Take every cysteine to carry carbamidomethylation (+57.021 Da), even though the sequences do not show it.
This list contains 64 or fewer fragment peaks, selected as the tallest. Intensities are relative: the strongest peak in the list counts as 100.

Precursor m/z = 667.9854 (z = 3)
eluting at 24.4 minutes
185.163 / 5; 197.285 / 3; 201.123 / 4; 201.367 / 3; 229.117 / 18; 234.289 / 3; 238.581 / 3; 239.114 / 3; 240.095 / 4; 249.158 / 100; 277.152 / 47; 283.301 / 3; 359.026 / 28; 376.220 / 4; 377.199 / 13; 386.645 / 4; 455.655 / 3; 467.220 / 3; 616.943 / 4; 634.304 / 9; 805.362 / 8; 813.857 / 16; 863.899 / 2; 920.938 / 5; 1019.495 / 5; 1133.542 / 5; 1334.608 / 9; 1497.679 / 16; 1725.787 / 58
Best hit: YLVEYSNNEQKQETEK, near certain
Modified residues: none
Formula: C86H132N22O33
Theoretical neutral mass: 2000.9327 Da
Mass error: +0.8 ppm
Share of listed intensity explained: 81%
Bond coverage: 9 of 15
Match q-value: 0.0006
Assignments:
249.158 → a2
1725.787 → y14
277.152 → b2
229.117 → int VE
1497.679 → y12
813.857 → y13²⁺
377.199 → y3
1334.608 → y11
634.304 → y5
805.362 → y13-NH3²⁺
1019.495 → y8
1133.542 → y9
201.123 → int VE-CO
376.220 → b3
863.899 → b14²⁺

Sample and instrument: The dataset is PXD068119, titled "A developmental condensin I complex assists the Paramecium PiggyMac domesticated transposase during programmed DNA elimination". The sample comes from Paramecium tetraurelia. The study asks how the Paramecium PiggyMac (Pgm) domesticated transposase and its PgmL partners are targeted during programmed DNA elimination. Proximity labelling proteomes of Pgm and PgmL4a revealed condensin I subunits, and immunoprecipitations of a developmental condensin tested its physical links to the cleavage machinery. Proximity-labelled proteins separated in gel; plugs destained, reduced (DTT), alkylated (IAA), trypsin digested, ZipTip desalted; nano-LC C18 98-min gradient on Q Exactive Plus, positive mode, Top20 HCD DDA. Protease: trypsin.